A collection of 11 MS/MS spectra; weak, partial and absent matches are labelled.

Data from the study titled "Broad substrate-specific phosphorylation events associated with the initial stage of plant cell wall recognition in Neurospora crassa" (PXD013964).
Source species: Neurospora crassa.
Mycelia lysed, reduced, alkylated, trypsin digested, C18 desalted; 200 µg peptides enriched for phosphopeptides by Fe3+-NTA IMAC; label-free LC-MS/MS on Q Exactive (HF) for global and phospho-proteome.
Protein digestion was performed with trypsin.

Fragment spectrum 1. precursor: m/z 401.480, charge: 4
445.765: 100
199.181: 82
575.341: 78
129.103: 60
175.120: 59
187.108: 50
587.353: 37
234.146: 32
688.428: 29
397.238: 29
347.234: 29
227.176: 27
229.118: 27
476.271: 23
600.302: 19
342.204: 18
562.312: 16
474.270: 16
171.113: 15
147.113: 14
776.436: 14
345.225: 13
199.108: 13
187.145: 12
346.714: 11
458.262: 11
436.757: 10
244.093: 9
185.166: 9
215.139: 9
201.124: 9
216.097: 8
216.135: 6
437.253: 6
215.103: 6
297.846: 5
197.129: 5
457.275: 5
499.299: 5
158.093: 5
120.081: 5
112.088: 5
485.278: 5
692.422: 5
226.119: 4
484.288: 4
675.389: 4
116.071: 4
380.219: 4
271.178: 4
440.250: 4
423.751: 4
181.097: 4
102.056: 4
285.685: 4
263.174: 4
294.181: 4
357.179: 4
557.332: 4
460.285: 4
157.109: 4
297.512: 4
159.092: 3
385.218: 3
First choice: IKNELDPTLTFRR [high]
Peak identities: immonium E (102.056), immonium R-NH3 (112.088), immonium F (120.081), y(1)-H2O (157.109), y(1)-NH3 (158.093), y(1) (175.120), y(7) 3+ (297.512), y(5) 2+ (346.714), NEL internal (357.179), y(6) 2+ (397.238), y(7)-H2O 2+ (436.757), y(7)-NH3 2+ (437.253), y(7) 2+ (445.765), a(4) (457.275), b(4) (485.278), y(4)-NH3 (562.312), y(5)-NH3 (675.389), y(5) (692.422), y(6)-NH3 (776.436)

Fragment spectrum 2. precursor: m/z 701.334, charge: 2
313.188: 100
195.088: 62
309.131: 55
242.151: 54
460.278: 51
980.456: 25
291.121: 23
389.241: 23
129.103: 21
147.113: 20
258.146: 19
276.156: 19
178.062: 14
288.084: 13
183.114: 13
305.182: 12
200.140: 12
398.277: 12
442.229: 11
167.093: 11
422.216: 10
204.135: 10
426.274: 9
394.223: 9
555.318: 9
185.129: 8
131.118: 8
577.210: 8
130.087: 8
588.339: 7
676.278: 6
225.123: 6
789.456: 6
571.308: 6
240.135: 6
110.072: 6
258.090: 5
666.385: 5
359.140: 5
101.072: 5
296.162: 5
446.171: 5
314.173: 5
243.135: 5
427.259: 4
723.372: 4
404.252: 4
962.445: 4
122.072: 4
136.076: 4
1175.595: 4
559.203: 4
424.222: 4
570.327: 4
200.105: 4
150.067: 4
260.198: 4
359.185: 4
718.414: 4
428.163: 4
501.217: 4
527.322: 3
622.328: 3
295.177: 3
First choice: GHNIPC(+57.02)TSMVTGK [very high]
Peak identities: immonium H (110.072), y(1)-H2O (129.103), y(1)-NH3 (130.087), y(1) (147.113), a(2) (167.093), b(2) (195.088), y(2) (204.135), VTG-H2O internal (240.135), VTG internal (258.146), b(3)-H2O (291.121), y(3) (305.182), b(3) (309.131), PC(+57.02)T internal (359.140), a(4) (394.223), y(4) (404.252), b(4) (422.216), PC(+57.02)TS internal (446.171), PC(+57.02)TSM internal (577.210), y(6) (622.328), PC(+57.02)TSMV internal (676.278), y(7) (723.372), y(9)-H2O (962.445), y(9) (980.456)

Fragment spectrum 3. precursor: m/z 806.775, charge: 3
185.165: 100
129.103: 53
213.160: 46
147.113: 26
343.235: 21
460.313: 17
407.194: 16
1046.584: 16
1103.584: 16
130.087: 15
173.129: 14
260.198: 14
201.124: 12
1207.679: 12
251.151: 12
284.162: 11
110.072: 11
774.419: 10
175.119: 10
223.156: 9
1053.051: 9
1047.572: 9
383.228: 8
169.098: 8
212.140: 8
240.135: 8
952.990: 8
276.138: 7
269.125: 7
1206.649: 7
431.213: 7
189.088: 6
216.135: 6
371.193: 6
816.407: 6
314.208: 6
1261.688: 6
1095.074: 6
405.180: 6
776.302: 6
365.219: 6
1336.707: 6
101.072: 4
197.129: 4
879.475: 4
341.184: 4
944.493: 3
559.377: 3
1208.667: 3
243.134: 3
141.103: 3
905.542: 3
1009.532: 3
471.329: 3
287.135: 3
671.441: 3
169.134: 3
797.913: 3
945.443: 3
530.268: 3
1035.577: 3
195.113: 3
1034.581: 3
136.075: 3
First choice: IVTSIEQKEESKGNSTQVSLIK [high]
Peak identities: immonium Q (101.072), y(1)-H2O (129.103), y(1)-NH3 (130.087), y(1) (147.113), VT-CO internal (173.129), a(2) (185.165), TS internal (189.088), VT internal (201.124), b(2) (213.160), SK internal (216.135), IE internal (243.134), y(2) (260.198), b(3) (314.208), IEQ internal (371.193), b(4)-H2O (383.228), TSIE internal (431.213), y(4) (460.313), y(5) (559.377), y(16)-H2O 2+ (879.475), y(17)-NH3 2+ (944.493), y(17) 2+ (952.990), y(18) 2+ (1009.532), y(10) (1046.584), y(19) 2+ (1053.051), y(20)-NH3 2+ (1095.074), y(20) 2+ (1103.584), y(12) (1261.688)

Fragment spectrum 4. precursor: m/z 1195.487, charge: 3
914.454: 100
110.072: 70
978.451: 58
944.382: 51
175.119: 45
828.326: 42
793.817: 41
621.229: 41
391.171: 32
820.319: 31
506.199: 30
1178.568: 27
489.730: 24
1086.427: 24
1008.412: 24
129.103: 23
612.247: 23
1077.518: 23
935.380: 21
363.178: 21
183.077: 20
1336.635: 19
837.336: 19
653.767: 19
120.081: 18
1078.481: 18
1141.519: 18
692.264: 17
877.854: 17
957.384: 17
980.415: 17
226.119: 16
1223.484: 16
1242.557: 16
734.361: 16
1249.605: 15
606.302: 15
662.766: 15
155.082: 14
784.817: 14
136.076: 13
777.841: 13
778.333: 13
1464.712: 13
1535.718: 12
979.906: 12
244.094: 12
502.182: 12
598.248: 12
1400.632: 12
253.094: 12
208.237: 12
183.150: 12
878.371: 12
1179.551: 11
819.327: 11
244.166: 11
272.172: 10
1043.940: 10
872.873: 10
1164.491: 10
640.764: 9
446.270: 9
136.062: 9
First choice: (+42.01)-S(+79.97)AAHDDAQHEHTFDSVDAGASATYPM(+15.99)QC(+57.02)SALR [very high]
Peak identities: immonium H (110.072), immonium F (120.081), immonium Y (136.076), y(1) (175.119), b(2)-H3PO4 (183.077), DAG internal (244.094), HD internal (253.094), b(4)-H3PO4 (391.171), y(4) (446.270), y(8) 2+ (489.730), b(5)-H3PO4 (506.199), y(5) (606.302), b(11)-H3PO4 2+ (612.247), b(6)-H3PO4 (621.229), b(12)-H3PO4 2+ (662.766), b(7)-H3PO4 (692.264), y(6) (734.361), b(14)-H3PO4 2+ (793.817), b(8)-H3PO4 (820.319), b(15)-H3PO4 2+ (837.336), y(8)-CH4SO (914.454), b(17)-H3PO4 2+ (944.382), b(9)-H3PO4 (957.384), y(8) (978.451), b(18)-H3PO4 2+ (979.906), b(18)-H3PO4 2+ isotope (980.415), b(19)-H3PO4 2+ (1008.412), y(9)-CH4SO (1077.518), b(10)-H3PO4 (1086.427), y(9) (1141.519), y(10)-CH4SO (1178.568), b(11)-H3PO4 (1223.484), y(10) (1242.557), y(11)-CH4SO (1249.605), y(12)-CH4SO (1336.635), y(12) (1400.632), y(15)-CH4SO (1535.718)

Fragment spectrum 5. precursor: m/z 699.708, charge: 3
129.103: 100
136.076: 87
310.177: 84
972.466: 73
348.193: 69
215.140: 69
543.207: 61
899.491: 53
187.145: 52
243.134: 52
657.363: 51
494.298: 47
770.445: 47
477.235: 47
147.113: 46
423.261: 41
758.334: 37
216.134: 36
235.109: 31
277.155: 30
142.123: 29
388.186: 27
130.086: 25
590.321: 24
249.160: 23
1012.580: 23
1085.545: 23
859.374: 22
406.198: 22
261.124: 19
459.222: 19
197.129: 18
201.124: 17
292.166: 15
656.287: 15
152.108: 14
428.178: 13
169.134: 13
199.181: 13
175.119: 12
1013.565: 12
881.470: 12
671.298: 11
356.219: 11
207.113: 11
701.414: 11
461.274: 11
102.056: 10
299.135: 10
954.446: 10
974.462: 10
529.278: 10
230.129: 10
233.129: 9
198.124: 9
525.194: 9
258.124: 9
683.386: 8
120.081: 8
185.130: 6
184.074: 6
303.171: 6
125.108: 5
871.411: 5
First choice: LTSKPSNEDLLEIYALYK [very high]
Peak identities: immonium E (102.056), y(1)-H2O (129.103), y(1)-NH3 (130.086), immonium Y (136.076), y(1) (147.113), AL internal (185.130), a(2) (187.145), b(2)-H2O (197.129), SK-H2O internal (198.124), YA-CO internal (207.113), b(2) (215.140), SK internal (216.134), YA internal (235.109), LE internal (243.134), IY-CO internal (249.160), IY internal (277.155), y(2)-H2O (292.166), PSN internal (299.135), y(2) (310.177), IYA internal (348.193), LLE internal (356.219), EIY-H2O internal (388.186), EIY internal (406.198), y(3) (423.261), PSNE internal (428.178), IYAL internal (461.274), EIYA internal (477.235), y(4) (494.298), PSNED internal (543.207), PSNEDL internal (656.287), y(5) (657.363), y(6) (770.445), y(7) (899.491), b(9)-H2O (954.446), b(9) (972.466), y(8) (1012.580), b(10) (1085.545)

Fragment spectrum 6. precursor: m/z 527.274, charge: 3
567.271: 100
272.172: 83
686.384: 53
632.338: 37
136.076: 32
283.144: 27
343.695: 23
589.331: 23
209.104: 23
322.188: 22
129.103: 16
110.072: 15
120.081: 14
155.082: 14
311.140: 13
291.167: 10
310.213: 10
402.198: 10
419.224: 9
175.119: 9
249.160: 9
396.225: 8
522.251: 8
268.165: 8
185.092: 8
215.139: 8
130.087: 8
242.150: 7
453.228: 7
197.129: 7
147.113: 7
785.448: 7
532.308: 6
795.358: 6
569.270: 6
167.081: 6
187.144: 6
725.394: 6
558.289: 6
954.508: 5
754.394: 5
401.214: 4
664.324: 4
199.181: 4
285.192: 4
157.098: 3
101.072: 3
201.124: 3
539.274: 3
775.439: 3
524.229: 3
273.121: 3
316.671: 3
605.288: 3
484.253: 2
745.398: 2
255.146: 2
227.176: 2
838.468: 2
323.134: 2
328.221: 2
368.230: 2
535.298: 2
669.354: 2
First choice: AHIMNPMVPGLQGSK [very high]
Peak identities: immonium Q (101.072), immonium H (110.072), y(1)-H2O (129.103), y(1)-NH3 (130.087), y(1) (147.113), PG internal (155.082), VP internal (197.129), b(2) (209.104), LQ internal (242.150), PGL internal (268.165), QGS internal (273.121), y(3) (291.167), b(3) (322.188), y(7) 2+ (343.695), PGLQ internal (396.225), y(4)-H2O (401.214), y(4)-NH3 (402.198), y(4) (419.224), b(4) (453.228), y(5) (532.308), a(5) (539.274), b(5) (567.271), y(6) (589.331), b(6) (664.324), y(7)-NH3 (669.354), y(7) (686.384), y(8) (785.448), b(7) (795.358)

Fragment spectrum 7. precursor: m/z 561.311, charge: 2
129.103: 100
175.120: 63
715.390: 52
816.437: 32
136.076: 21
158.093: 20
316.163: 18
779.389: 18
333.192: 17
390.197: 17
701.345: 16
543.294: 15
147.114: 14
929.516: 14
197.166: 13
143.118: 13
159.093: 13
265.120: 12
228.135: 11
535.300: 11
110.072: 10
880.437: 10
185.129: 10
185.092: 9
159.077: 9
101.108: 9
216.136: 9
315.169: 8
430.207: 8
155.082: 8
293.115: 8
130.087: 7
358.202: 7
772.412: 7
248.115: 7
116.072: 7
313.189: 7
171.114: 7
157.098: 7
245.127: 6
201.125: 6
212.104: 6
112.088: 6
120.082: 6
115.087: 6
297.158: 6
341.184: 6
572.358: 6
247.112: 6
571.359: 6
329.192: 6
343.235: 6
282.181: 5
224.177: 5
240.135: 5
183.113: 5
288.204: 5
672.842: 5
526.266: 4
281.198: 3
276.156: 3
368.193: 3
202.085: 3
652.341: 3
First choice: KITPM(+15.99)GGFVR [high]
Peak identities: a(1) (101.108), immonium R-NH3 (112.088), immonium F (120.082), y(1)-NH3 (158.093), y(1) (175.120), b(2)-H2O (224.177), b(3) (343.235), y(7)-CH4SO 2+ (358.202), y(7) 2+ (390.197), y(5) (535.300), y(7)-CH4SO (715.390), y(7) (779.389), y(8)-CH4SO (816.437), y(8) (880.437)

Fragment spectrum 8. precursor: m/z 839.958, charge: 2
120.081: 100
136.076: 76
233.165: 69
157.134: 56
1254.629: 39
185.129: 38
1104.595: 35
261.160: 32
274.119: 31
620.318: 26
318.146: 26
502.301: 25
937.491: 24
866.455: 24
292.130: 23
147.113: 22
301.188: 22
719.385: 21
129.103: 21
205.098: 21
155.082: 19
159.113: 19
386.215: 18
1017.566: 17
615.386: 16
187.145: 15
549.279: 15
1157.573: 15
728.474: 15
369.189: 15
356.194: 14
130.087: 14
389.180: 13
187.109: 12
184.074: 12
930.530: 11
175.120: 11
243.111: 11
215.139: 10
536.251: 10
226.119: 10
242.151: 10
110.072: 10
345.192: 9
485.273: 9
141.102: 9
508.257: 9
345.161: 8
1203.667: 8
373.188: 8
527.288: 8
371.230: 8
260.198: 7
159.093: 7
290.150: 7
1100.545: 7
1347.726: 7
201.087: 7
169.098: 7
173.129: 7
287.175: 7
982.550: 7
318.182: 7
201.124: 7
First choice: AIFGSVSSSDILNQIK [very high]
Peak identities: immonium F (120.081), y(1)-H2O (129.103), y(1)-NH3 (130.087), y(1) (147.113), a(2) (157.134), b(2) (185.129), y(2) (260.198), FGS-H2O internal (274.119), FGS internal (292.130), IFG internal (318.182), LNQ internal (356.194), y(3)-NH3 (371.230), y(4)-NH3 (485.273), y(4) (502.301), y(5) (615.386), y(6) (728.474), y(8) (930.530), y(9) (1017.566), y(10) (1104.595), y(11) (1203.667), y(13) (1347.726)

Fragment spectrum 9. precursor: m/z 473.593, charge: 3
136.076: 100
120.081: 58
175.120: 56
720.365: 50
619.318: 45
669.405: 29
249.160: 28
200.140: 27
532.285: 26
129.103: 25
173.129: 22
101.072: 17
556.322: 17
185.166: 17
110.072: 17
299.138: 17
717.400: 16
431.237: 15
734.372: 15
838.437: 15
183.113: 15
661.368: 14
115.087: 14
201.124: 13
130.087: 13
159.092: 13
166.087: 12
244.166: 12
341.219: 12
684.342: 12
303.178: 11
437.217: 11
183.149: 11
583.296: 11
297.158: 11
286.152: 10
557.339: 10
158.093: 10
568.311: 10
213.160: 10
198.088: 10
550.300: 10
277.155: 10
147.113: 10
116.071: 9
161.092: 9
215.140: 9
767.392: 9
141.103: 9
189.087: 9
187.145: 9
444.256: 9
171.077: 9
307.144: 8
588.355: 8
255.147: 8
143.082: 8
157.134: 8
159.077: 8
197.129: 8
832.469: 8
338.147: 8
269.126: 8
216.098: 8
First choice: QSVLSAITSTQQR [very high]
Peak identities: a(1) (101.072), y(1)-NH3 (158.093), y(1) (175.120), b(2)-H2O (198.088), b(2) (216.098), y(2)-NH3 (286.152), b(3)-H2O (297.158), y(2) (303.178), y(3) (431.237), y(4) (532.285), b(6)-H2O (568.311), y(5) (619.318), y(6) (720.365)

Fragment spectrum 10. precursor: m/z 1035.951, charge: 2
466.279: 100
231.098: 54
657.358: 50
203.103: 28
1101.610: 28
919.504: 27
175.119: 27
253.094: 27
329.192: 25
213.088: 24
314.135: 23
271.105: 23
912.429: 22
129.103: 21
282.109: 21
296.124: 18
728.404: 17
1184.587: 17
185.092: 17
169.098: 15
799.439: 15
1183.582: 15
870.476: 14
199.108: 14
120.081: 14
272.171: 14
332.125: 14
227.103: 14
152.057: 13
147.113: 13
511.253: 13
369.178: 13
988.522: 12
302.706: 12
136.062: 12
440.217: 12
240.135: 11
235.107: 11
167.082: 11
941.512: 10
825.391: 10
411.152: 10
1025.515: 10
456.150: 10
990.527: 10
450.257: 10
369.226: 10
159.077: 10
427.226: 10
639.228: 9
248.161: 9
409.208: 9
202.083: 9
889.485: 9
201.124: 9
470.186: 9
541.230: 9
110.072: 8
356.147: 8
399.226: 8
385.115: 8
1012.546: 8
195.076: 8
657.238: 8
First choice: DFSAAAES(+79.97)EAAAAAAPAAEAAK [low]; DFS(+79.97)AAAESEAAAAAAPAAEAAK [low]
The doubt is over which residue is modified.
Peak identities for the first candidate: immonium F (120.081), y(1)-H2O (129.103), y(1) (147.113), y(2)-NH3 (201.124), a(2) (235.107), b(3)-H2O (332.125), y(7) (657.358), y(8) (728.404), y(9) (799.439), y(10) (870.476), y(11) (941.512), y(12) (1012.546)

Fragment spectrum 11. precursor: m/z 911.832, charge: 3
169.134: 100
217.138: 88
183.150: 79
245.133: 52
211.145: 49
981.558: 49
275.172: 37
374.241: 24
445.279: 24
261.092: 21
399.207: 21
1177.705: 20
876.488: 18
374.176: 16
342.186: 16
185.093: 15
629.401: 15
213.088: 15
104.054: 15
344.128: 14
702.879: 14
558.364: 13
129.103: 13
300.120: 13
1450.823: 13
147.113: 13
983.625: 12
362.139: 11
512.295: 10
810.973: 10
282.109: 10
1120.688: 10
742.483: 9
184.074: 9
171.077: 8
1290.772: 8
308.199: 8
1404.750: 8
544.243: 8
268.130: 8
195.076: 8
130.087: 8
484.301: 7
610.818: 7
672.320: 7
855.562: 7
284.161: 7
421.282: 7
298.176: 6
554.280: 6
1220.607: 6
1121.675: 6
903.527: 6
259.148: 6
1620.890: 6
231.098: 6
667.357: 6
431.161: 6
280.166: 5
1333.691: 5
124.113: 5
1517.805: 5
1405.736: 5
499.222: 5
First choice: LMETSPIPIMGIC(+57.02)LGHQLLALAVGAK [very high]
Peak identities: immonium M (104.054), y(1)-H2O (129.103), y(1)-NH3 (130.087), y(1) (147.113), PI-CO internal (183.150), SP internal (185.093), PI internal (211.145), ET-H2O internal (213.088), a(2) (217.138), ET internal (231.098), b(2) (245.133), ME internal (261.092), y(3) (275.172), SPI-H2O internal (280.166), SPI internal (298.176), PIP internal (308.199), PIM internal (342.186), MET-H2O internal (344.128), MET internal (362.139), b(3) (374.176), y(4) (374.241), PIMG internal (399.207), PIPI internal (421.282), y(5) (445.279), PIMGI internal (512.295), b(5)-H2O (544.243), y(6) (558.364), y(7) (629.401), PIMGIC(+57.02) internal (672.320), y(8) (742.483), y(16) 2+ (810.973), y(9) (855.562), y(17) 2+ (876.488), y(19) 2+ (981.558), y(10) (983.625), y(11) (1120.688), y(12) (1177.705), y(14) (1450.823)